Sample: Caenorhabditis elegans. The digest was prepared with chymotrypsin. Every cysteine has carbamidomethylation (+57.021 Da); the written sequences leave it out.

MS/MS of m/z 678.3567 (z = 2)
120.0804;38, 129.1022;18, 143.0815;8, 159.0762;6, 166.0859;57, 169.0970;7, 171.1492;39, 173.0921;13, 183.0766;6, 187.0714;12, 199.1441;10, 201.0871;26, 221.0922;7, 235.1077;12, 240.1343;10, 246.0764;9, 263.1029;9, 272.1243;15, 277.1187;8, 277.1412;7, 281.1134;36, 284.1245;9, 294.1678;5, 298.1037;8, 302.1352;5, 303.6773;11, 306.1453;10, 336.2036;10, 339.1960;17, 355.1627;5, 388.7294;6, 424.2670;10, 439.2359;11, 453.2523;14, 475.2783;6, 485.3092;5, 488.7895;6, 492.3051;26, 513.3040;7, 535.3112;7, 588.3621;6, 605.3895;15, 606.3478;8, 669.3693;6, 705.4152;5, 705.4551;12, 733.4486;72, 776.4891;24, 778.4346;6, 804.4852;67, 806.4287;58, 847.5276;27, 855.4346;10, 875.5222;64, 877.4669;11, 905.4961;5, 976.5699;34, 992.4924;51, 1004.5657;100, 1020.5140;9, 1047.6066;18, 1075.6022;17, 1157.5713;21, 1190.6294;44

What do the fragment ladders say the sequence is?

Precursor record: m/z 678.3567 | charge 2+ | neutral mass 1354.699 Da.

The y ladder begins at 19.018 (water plus a proton) and is read from the C-terminus:
y1 166.0859: +147.0681 = F
y2 281.1134: +115.0275 = D
y? 1020.5140: +739.4006 = residues left unassigned
y? 1157.5713: +137.0573 = H
What is left from the last y ion to MH+: 198.13 = perhaps V + V

b ions in order from the N-terminus, measured from a proton (1.007):
b2 199.1441: +198.1368 = perhaps V + V
b3 336.2036: +137.0595 = H
b4 492.3051: +156.1015 = R
b5 605.3895: +113.0844 = L/I
b6 733.4486: +128.0591 = Q
b7 804.4852: +71.0366 = A
b8 875.5222: +71.0370 = A
b9 1004.5657: +129.0435 = E
b10 1075.6022: +71.0365 = A
b11 1190.6294: +115.0272 = D
Delta (MH+ - H2O - last b): 147.07 = F

Partial sequence: [gap 198.1368]HRLQAAEADF. Mass does not tell L from I, so L stands for either.

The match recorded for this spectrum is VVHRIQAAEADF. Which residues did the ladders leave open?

VV weighs 198.137, for the gap of 198.1368.
Total: 1354.699 Da calculated, 1354.699 Da from the precursor.

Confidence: 99%
Identified fragments: b9 1004.57, b6 733.45, b7 804.49, b8 875.52, y1 166.09, b11 1190.63, a2 171.15, imm(F) 120.08, y2 281.11, a9 976.57, a8 847.53, b4 492.31, internal AE 201.09, a7 776.49, y10 1157.57, a10 1047.61, b10 1075.60, b5 605.39, internal AAE 272.12, internal AE-CO 173.09, a6 705.46, internal AD 187.07, b2 199.14, b3 336.20, y2-H2O 263.10, y9 1020.51, internal AA 143.08, internal HRIQ 535.31, b4-NH3 475.28, internal AE-H2O 183.08, internal AD-CO 159.08, b5-NH3 588.36, internal HR 294.17